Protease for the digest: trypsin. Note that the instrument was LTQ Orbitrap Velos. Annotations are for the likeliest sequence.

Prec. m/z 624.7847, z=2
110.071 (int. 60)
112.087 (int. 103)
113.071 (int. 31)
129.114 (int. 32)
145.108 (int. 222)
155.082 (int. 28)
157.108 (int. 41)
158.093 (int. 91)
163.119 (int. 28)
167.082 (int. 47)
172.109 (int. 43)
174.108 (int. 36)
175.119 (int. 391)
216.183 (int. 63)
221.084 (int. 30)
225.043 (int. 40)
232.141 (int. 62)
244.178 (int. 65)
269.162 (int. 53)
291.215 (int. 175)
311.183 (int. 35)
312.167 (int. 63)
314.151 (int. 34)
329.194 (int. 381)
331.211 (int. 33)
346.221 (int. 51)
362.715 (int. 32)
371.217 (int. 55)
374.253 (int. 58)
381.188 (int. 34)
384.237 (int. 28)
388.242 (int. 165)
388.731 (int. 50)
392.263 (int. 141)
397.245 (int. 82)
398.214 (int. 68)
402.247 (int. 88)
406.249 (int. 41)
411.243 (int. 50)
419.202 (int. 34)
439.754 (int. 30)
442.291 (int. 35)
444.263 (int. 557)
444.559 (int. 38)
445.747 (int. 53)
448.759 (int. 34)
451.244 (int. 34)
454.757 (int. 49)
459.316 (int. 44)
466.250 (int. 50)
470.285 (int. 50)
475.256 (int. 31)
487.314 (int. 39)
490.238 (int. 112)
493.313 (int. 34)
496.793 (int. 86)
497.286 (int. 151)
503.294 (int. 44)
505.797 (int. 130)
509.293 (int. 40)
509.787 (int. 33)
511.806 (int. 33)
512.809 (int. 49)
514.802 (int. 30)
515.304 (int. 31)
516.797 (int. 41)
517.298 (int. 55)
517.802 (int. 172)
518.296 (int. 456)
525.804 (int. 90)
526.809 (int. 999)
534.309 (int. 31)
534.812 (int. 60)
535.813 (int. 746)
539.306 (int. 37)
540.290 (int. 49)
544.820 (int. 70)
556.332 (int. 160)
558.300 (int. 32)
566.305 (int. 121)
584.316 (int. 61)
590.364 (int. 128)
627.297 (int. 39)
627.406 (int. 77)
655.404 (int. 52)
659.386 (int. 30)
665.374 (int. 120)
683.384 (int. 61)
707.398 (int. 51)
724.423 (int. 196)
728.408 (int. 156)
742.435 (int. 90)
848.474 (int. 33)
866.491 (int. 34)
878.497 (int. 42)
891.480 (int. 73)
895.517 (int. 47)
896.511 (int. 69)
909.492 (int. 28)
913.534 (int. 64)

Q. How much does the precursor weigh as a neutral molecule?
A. 1247.555 Da = 2 × (m/z − 1.00728).

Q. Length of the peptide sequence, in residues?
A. The peptide has 9 residues.

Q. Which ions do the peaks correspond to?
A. y1 = 175.119; y3 = 329.194; b1 = 232.141; b2 = 388.242; b3 = 487.314; y1-H2O = 157.108; y1-NH3 = 158.093; y3-H2O = 311.183; y3-NH3 = 312.167; y4-H3PO4 = 398.214; y5-H3PO4 = 497.286; b2-NH3 = 371.217; b3-NH3 = 470.285; b4-H3PO4 = 556.332; b5-H3PO4 = 655.404; a3 = 459.316; R-NH3 immonium = 112.087; R immonium = 129.114; whole tag = 145.108

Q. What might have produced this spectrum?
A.
1. [iTRAQ4plex]-SRVS[Phospho]VS[Phospho]PGR (90%)
2. [iTRAQ4plex]-S[Phospho]RVSVS[Phospho]PGR (5%)
The peaks do not settle the modification site.

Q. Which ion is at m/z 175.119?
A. Identity of m/z 175.119: y1 - the last residue (R), charge 1+.

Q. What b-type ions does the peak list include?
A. b1, b2 and b3.

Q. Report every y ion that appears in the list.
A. y1 and y3.